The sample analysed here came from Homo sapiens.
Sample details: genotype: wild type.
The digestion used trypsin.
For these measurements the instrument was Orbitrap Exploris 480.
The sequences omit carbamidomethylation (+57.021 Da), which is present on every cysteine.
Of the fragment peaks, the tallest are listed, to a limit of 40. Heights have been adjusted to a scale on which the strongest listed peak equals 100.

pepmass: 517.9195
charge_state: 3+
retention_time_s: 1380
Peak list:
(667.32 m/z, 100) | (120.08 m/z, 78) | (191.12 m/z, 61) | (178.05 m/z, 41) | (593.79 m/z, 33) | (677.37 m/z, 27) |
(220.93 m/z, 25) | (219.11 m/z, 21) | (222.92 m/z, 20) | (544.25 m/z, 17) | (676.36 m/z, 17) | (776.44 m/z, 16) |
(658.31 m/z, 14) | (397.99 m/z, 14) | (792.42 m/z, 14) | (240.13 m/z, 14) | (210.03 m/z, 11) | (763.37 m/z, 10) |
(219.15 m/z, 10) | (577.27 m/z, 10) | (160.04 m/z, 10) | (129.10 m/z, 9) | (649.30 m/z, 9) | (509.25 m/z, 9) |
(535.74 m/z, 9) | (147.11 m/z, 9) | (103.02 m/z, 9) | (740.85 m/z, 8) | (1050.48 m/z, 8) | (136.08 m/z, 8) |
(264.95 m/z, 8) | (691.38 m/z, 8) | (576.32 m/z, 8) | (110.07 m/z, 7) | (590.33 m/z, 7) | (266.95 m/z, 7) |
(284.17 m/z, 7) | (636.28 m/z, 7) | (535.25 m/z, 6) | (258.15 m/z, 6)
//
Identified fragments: y1 +K (147.11), y2 +H (284.17), y8²⁺ (544.25), y9²⁺ +V (593.79), y10²⁺ +F (667.32), y11²⁺ +F (740.85), b2 +AF (219.11), y1-H2O (129.10), y8-H2O²⁺ (535.25), y8-NH3²⁺ (535.74), y10-H2O²⁺ (658.31), a2 (191.12), imm(H) (110.07), imm(F) (120.08)
Putative IDs:
* AFFVQTCREEHK	99%
PTMs: only the fixed ones; Calculated mass: 1550.7300 Da; Precursor mass error: +4.3 ppm; Explained intensity: 53%; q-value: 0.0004; Specificity: one end was not made by the enzyme